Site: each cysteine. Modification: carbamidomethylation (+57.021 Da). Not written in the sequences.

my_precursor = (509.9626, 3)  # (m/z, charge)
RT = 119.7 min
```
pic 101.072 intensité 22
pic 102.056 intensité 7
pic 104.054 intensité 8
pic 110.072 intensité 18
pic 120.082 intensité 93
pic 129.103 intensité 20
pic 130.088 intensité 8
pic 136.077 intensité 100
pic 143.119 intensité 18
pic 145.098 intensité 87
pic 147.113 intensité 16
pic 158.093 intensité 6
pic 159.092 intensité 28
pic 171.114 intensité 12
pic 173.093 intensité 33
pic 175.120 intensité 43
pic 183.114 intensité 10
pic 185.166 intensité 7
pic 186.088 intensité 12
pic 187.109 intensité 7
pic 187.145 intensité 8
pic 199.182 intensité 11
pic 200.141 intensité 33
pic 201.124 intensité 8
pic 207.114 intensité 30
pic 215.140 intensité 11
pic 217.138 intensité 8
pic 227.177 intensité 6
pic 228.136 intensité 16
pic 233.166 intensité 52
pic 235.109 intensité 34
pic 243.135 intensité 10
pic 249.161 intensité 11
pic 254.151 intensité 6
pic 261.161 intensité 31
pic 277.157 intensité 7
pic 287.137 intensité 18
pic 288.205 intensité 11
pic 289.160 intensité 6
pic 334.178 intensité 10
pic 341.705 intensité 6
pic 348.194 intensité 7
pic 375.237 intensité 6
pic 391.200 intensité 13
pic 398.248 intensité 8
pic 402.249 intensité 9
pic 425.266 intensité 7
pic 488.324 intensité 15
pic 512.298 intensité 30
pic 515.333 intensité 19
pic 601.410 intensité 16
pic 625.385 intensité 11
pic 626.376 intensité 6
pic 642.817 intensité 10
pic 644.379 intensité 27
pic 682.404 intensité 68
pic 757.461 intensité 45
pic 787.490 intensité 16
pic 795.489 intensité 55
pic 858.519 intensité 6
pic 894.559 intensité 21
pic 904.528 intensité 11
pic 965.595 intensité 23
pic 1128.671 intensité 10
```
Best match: TANLYAVLGLSHLR
Match probability: 0.99
Not ruled out: none
Modifications: none; Formula: C69H114N20O19; Precursor mass error: +5.9 ppm; Explained intensity: 58%; Bond coverage: 12 of 13; Organism: Candida albicans; Precursor neutral mass: 1526.866 Da; Order not shown by the fragments: T1-A2
Annotation:
m/z 175.120: y1
m/z 288.205: y2
m/z 425.266: y3
m/z 512.298: y4
m/z 625.385: y5
m/z 682.404: y6
m/z 341.705: y6(2+)
m/z 795.489: y7
m/z 398.248: y7(2+)
m/z 894.559: y8
m/z 965.595: y9
m/z 1128.671: y10
m/z 173.093: b2
m/z 287.137: b3
m/z 158.093: y1-NH3
m/z 145.098: a2
m/z 143.119: internal AV-CO
m/z 171.114: internal AV
m/z 183.114: internal LS-H2O
m/z 186.088: internal AN
m/z 200.141: internal NL-CO
m/z 201.124: internal LS
m/z 207.114: internal YA-CO
m/z 228.136: internal NL
m/z 235.109: internal YA
m/z 249.161: internal LY-CO
m/z 277.157: internal LY
m/z 334.178: internal YAV
m/z 348.194: internal LYA
m/z 391.200: internal NLY
m/z 110.072: Imm-H
m/z 136.077: Imm-Y

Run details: Origin (species): Candida albicans. The sample: material: isolated mitochondria; extract: FASP trypsin digest. Digestion enzyme: trypsin. Which instrument and fragmentation? LTQ Orbitrap Elite and HCD.